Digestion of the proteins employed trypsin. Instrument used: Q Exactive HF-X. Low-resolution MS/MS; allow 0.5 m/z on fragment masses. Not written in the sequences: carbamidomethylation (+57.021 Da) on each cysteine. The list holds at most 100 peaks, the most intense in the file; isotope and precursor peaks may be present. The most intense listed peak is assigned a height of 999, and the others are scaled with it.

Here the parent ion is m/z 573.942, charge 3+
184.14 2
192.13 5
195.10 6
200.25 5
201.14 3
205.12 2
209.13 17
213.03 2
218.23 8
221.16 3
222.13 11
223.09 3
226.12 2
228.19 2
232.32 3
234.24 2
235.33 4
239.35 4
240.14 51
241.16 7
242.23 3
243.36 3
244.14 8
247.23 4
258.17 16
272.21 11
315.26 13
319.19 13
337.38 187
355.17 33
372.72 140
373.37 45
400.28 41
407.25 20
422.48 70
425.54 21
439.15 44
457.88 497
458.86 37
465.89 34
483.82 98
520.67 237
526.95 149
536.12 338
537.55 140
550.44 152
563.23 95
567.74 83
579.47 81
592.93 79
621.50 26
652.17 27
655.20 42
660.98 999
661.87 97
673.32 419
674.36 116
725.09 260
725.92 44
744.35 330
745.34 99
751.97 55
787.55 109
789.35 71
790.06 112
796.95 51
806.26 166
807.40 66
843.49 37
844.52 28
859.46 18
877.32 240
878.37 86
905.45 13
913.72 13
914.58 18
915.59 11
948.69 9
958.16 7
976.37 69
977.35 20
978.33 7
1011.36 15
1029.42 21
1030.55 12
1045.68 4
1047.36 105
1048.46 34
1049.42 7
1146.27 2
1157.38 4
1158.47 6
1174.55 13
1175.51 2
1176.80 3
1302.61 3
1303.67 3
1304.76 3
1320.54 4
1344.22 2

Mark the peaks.
240.14 y4++
536.12 y5 +G
673.32 y6 +H
744.35 y7 +A
372.72 y7++
843.49 y8 +V
422.48 y8++
457.88 y9++ +A
1029.42 y10 +D
579.47 y12++ +GA
660.98 y13++ +Y
725.09 y14++ +K
483.82 y14+++
526.95 y15+++ +E
400.28 b4
563.23 b5 +Y
806.26 b8 +GAD
877.32 b9 +A
439.15 b9++
976.37 b10 +V
1047.36 b11 +A
592.93 b12++ +H
621.50 b13++ +G
751.97 b15++ +CT
787.55 b16++ +A
655.20 y6-H2O
520.67 y15-H2O+++
337.38 y6++ or b7-H2O++
550.44 y16+++ or y11++
674.36 y6 M+1
745.34 y7 M+1
807.40 b8 M+1
878.37 b9 M+1
977.35 b10 M+1
1030.55 y10 M+1
1048.46 b11 M+1

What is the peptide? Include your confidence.
AAEKYGADAVAHGCTAK (very high)